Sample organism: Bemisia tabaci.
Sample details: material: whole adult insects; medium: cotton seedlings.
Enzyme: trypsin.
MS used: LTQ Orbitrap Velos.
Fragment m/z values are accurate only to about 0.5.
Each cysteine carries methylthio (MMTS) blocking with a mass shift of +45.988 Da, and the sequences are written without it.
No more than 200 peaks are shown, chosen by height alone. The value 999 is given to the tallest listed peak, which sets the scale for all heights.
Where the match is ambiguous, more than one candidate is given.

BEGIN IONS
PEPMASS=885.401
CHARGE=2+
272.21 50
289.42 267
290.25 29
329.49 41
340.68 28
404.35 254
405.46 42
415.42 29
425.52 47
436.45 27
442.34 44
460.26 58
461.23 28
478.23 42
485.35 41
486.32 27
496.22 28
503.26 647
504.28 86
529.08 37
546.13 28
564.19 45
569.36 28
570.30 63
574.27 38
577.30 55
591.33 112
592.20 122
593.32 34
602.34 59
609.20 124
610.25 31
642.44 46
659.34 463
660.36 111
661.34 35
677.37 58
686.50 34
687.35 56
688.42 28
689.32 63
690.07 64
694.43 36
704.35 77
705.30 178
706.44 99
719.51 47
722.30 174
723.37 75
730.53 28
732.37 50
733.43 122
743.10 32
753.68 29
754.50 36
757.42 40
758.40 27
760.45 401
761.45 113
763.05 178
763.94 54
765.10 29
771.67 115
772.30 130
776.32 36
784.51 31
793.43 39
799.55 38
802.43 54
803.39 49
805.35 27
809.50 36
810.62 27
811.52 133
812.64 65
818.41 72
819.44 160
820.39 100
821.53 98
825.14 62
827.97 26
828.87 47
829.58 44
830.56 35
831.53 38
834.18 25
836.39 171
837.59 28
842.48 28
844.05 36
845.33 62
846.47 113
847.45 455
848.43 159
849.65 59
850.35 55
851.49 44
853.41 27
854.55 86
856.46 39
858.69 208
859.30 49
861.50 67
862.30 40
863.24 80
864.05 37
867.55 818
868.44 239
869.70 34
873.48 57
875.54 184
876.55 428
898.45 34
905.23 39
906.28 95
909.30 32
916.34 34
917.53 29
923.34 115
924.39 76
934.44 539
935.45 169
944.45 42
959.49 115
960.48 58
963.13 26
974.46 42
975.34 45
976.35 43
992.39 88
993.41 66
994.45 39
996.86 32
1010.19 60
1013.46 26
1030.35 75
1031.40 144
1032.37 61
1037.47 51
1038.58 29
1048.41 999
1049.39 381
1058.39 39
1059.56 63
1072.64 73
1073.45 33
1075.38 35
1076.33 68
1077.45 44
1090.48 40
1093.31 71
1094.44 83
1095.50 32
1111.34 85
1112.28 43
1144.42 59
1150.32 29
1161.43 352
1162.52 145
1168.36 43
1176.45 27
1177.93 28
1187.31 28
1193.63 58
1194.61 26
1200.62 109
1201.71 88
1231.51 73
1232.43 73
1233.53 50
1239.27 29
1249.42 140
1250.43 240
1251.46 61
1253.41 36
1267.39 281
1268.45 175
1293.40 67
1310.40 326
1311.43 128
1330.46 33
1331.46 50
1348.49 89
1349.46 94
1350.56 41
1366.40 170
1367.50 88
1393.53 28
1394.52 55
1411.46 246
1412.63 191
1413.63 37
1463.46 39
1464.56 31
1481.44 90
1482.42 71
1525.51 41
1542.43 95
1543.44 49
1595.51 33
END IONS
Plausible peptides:
1) INMTCINSSTGVVDNR - 99%
Theoretical neutral mass: 1768.7906 Da
Explained intensity: 56%
Cleavages seen: 13 of 15
Organism: Bemisia tabaci
Residues the ladder does not order: I1-N2, N15-R16
Explained peaks:
| m/z | ion |
|---|---|
| 404.35 | y3 |
| 405.46 | y3 isotope |
| 460.26 | b4 |
| 503.26 | y4 |
| 504.28 | y4 isotope |
| 591.33 | b5-18 |
| 592.20 | b5-17 |
| 593.32 | b5-17 isotope |
| 602.34 | y5 |
| 609.20 | b5 |
| 610.25 | b5 isotope |
| 659.34 | y6 |
| 660.36 | y6 isotope |
| 704.35 | b6-18 |
| 705.30 | b6-17 |
| 706.44 | b6-17 isotope |
| 722.30 | b6 |
| 723.37 | b6 isotope |
| 760.45 | y7 |
| 761.45 | y7 isotope |
| 818.41 | b7-18 |
| 819.44 | b7-17 |
| 820.39 | b7-17 isotope |
| 836.39 | b7 |
| 837.59 | b7 isotope |
| 847.45 | y8 |
| 848.43 | y8 isotope |
| 876.55 | p-18^2+ |
| 906.28 | b8-17 |
| 923.34 | b8 |
| 924.39 | b8 isotope |
| 934.44 | y9 |
| 935.45 | y9 isotope |
| 992.39 | b9-18 |
| 1031.40 | y10-17 |
| 1032.37 | y10-17 isotope |
| 1048.41 | y10 |
| 1049.39 | y10 isotope |
| 1094.44 | b10-17 |
| 1095.50 | b10-17 isotope |
| 1111.34 | b10 |
| 1112.28 | b10 isotope |
| 1161.43 | y11 |
| 1162.52 | y11 isotope |
| 1249.42 | b12-18 |
| 1250.43 | b12-17 |
| 1251.46 | b12-17 isotope |
| 1267.39 | b12 |
| 1268.45 | b12 isotope |
| 1310.40 | y12 |
| 1311.43 | y12 isotope |
| 1348.49 | b13-18 |
| 1349.46 | b13-17 |
| 1350.56 | b13-17 isotope |
| 1411.46 | y13 |
| 1412.63 | y13 isotope |
| 1481.44 | b14 |
| 1482.42 | b14 isotope |
| 1542.43 | y14 |
| 1543.44 | y14 isotope |